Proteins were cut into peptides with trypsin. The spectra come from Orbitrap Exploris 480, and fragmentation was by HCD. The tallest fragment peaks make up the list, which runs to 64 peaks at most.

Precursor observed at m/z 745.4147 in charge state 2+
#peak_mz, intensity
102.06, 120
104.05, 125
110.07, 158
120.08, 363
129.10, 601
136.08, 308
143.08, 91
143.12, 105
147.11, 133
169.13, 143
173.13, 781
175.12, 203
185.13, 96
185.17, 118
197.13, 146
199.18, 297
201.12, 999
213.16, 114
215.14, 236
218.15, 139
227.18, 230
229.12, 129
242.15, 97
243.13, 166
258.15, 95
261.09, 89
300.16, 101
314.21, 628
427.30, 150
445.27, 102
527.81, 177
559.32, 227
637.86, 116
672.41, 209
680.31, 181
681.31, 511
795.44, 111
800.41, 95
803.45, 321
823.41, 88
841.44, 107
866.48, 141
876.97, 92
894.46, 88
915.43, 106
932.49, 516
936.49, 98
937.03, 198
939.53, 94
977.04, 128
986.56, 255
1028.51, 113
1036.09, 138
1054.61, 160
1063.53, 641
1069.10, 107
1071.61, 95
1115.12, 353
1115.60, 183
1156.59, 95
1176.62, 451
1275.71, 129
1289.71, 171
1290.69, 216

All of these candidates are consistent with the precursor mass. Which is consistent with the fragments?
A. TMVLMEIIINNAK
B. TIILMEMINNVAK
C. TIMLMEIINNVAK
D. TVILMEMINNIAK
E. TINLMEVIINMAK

Answer D: TVILMEMINNIAK. Count of matched b and y ions: 4 for A, 3 for B, 3 for C, 13 for D and 3 for E.

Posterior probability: 99%
Ion assignments: 102.06: E immonium, 104.05: M immonium, 129.10: y1-H2O, 147.11: y1, 173.13: a2, 185.13: internal-IA, 185.17: internal-VI-CO, 199.18: internal-IL-CO, 201.12: b2, 213.16: internal-VI, 218.15: y2, 227.18: internal-IL, 261.09: internal-ME, 314.21: b3, 427.30: b4, 445.27: y4, 559.32: y5, 672.41: y6, 800.41: b7-H2O, 803.45: y7, 932.49: y8, 1063.53: y9, 1176.62: y10, 1289.71: y11